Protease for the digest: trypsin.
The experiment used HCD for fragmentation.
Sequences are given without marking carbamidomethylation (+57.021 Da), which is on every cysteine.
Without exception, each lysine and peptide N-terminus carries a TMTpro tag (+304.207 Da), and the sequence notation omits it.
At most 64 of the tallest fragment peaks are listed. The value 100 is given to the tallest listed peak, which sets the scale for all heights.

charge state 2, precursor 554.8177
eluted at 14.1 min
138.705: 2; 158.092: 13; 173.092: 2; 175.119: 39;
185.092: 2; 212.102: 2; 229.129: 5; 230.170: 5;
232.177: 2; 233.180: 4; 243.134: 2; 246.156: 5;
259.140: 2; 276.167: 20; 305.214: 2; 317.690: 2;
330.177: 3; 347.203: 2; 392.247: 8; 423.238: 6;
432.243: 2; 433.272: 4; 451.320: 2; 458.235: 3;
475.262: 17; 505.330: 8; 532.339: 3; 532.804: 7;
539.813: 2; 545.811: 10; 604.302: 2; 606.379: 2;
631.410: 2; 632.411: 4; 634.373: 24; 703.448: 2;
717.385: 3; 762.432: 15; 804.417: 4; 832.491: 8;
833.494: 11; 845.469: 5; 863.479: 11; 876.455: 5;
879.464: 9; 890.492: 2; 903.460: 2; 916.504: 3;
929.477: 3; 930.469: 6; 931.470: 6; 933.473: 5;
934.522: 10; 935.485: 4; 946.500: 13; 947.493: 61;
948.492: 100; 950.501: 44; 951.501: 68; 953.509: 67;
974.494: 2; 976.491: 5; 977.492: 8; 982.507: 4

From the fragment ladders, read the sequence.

The precursor at m/z 554.8177 with charge 2+ has a neutral mass of 1107.621 Da.

y ions, from the C-terminus, starting at water plus a proton (19.018):
y1 175.119: +156.101 = R
y2 246.156: +71.037 = A
y3 347.203: +101.047 = T
y4 475.262: +128.059 = Q
y5 604.302: +129.040 = E
y6 717.385: +113.083 = L/I
Last y -> MH+ (whole peptide): 391.24 = S with the terminal +304.21

b ladder from the N-terminus, baseline proton = 1.007:
b1 392.247: +391.240 = S with the terminal +304.21
b2 505.330: +113.083 = L/I
b3 634.373: +129.043 = E
b4 762.432: +128.059 = Q
b5 863.479: +101.047 = T
b6 934.522: +71.043 = A
Subtract the last b ion from the whole peptide (MH+, less water): 156.10 = R

Result: SLEQTAR, 1107.621 Da (calculated). The masses do not tell L from I, so that choice is not read from the ladders.

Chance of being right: 0.99
Identified fragments: 175.119 y1, 246.156 y2, 347.203 y3, 475.262 y4, 604.302 y5, 717.385 y6, 392.247 b1, 505.330 b2, 634.373 b3, 762.432 b4, 863.479 b5, 934.522 b6, 158.092 y1-NH3, 229.129 y2-NH3, 330.177 y3-NH3, 458.235 y4-NH3, 845.469 b5-H2O, 916.504 b6-H2O, 606.379 a3, 545.811 parent-H2O 2+, 305.214 intact tag